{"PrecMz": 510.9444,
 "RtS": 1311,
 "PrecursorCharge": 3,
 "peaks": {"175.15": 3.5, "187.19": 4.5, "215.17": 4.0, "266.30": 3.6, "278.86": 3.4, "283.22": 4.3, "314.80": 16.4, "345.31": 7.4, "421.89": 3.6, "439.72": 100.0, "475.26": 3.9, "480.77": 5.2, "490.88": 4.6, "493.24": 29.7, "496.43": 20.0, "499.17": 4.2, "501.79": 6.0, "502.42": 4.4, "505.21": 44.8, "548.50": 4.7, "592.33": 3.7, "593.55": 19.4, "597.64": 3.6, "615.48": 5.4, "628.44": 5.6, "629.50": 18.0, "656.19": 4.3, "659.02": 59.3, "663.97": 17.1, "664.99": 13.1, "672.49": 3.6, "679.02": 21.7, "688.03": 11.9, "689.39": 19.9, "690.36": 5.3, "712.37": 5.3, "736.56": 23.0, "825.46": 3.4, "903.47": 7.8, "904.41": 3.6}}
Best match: RTVRDTLPSC(+57.02)AVR
Probability correct: 99%
Mods: carbamidomethylation on C10
Calculated monoisotopic mass: 1529.8096 Da
Bond coverage: 6 of 12
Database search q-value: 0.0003
Source protein: N-acetylmuramoyl-L-alanine amidase (PGLYRP2, Q96PD5)
Location: 497-509
Residues the ladder does not order: T2-D5, T6-L7, S9-A11
Peak identities: 679.02 is b12++ or y12-H2O++, 496.43 is b4-NH3, 689.39 is y6, 629.50 is b11++, 314.80 is b5++, 688.03 is y12++, 903.47 is y8, 628.44 is b5, 712.37 is b6-NH3, 690.36 is y6 isotope, 592.33 is y5, 904.41 is y8 isotope, 421.89 is b7++, 175.15 is y1, 825.46 is b7-NH3

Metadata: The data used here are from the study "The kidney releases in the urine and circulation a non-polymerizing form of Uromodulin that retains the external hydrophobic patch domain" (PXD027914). The material is from Homo sapiens. Recorded for this sample: method: Orbitrap Fusion Lumos, chymotrypsin digest, CID. The proteins were cleaved with chymotrypsin. Acquired with CID fragmentation. Low-resolution MS/MS; allow 0.5 m/z on fragment masses.